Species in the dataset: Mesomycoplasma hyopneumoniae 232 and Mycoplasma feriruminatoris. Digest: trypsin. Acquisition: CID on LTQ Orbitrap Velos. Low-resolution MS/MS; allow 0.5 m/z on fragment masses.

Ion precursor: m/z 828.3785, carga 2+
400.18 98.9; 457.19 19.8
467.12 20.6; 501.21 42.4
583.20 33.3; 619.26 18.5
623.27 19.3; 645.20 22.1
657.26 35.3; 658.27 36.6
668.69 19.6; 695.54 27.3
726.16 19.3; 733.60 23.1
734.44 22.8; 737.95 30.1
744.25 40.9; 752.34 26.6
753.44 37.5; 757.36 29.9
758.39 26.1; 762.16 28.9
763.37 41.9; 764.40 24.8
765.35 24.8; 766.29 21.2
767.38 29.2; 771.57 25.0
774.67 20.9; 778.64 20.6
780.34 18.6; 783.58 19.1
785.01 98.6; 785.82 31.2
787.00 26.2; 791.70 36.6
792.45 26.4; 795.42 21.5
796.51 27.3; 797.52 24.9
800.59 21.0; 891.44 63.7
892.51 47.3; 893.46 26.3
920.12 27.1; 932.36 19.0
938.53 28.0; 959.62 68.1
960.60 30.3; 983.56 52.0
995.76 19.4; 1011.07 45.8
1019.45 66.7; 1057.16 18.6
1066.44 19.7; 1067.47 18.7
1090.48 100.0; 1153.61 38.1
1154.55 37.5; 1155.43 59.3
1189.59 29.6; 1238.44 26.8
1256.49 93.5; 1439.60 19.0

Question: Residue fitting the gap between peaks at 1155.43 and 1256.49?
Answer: A residue mass of 101.05, that of threonine (T), matches the observed gap of 101.06.

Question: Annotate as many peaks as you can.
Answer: 1090.48 = y10 | 400.18 = y4 | 785.01 = y14^2 | 1256.49 = b11 | 1019.45 = y9 | 891.44 = y8 | 1155.43 = b10 | 501.21 = y5 | 744.25 = y7 | 1189.59 = y11 | 1238.44 = b11-18 | 765.35 = b7 | 467.12 = b4 | 668.69 = y12^2 | 619.26 = b6-18

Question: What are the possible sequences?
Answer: STMFVAQM[+15.9949]NETPGAR
Estimated probability: 0.99